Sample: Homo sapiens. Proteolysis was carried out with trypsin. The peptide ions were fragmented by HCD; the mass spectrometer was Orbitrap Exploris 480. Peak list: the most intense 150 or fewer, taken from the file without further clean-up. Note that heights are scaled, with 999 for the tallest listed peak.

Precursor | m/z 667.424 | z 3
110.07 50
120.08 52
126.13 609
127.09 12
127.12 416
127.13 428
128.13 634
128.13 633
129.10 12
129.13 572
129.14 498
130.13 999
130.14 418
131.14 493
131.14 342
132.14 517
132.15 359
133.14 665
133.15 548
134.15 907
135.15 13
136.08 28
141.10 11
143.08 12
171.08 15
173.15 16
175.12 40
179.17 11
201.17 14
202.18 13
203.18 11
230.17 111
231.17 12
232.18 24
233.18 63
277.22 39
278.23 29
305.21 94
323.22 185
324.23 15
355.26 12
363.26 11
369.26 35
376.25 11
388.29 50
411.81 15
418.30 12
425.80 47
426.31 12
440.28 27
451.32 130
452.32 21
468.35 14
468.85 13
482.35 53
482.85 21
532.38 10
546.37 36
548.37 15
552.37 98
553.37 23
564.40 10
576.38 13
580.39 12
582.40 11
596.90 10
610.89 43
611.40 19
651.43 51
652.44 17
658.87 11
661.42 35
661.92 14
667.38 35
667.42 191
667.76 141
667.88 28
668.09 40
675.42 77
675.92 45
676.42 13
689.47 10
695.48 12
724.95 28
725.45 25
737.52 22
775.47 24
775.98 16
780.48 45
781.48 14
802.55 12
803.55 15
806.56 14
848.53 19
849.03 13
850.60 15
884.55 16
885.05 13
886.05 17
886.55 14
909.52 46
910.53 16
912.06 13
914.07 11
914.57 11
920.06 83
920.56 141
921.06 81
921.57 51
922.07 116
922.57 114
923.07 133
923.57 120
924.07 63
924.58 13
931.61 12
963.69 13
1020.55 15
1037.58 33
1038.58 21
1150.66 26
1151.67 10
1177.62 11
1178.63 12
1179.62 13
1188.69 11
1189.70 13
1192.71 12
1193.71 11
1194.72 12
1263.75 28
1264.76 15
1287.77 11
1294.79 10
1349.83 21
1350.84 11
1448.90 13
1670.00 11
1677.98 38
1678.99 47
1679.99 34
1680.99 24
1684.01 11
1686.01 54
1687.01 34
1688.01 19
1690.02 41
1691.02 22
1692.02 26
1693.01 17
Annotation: 451.32 -> y1; 552.37 -> y2; 651.43 -> y3; 780.48 -> y4; 909.52 -> y5; 1037.58 -> y6; 1150.66 -> y7; 1263.75 -> y8; 737.52 -> b1; 369.26 -> b1++; 850.60 -> b2; 425.80 -> b2++; 963.69 -> b3; 482.35 -> b3++; 546.37 -> b4++; 610.89 -> b5++; 1349.83 -> b6; 675.42 -> b6++; 1448.90 -> b7; 724.95 -> b7++; 775.47 -> b8++; 1020.55 -> y6-NH3; 661.42 -> precursor-H2O+++; 667.42 -> precursor+++; 305.21 -> cleaved tag; 126.13 -> tag reporter; 127.12 -> tag reporter; 127.13 -> tag reporter; 128.13 -> tag reporter; 128.13 -> tag reporter; 129.13 -> tag reporter; 129.14 -> tag reporter; 130.13 -> tag reporter; 130.14 -> tag reporter; 131.14 -> tag reporter; 131.14 -> tag reporter; 132.14 -> tag reporter; 132.15 -> tag reporter; 133.14 -> tag reporter; 133.15 -> tag reporter; 134.15 -> tag reporter; 135.15 -> tag reporter; 426.31 -> b2++ M+1; 452.32 -> y1 M+1; 482.85 -> b3++ M+1; 553.37 -> y2 M+1; 611.40 -> b5++ M+1; 652.44 -> y3 M+1; 667.76 -> precursor+++ M+1; 668.09 -> precursor+++ M+2; 675.92 -> b6++ M+1; 676.42 -> b6++ M+2; 725.45 -> b7++ M+1; 775.98 -> b8++ M+1; 781.48 -> y4 M+1; 910.53 -> y5 M+1; 1038.58 -> y6 M+1; 1151.67 -> y7 M+1; 1264.76 -> y8 M+1; 1350.84 -> b6 M+1
Leading candidate: (tmtpro)-K(tmtpro)LLQEEVTK(tmtpro)
Match probability: 99%
Other contenders: none close
Calculated monoisotopic mass: 1999.2499 Da; Explained intensity: 80%; Cleavages seen: 8 of 8; From protein: Periostin (POSTN, Q15063); Position in protein: 778-786; Observed mass: 1999.250 Da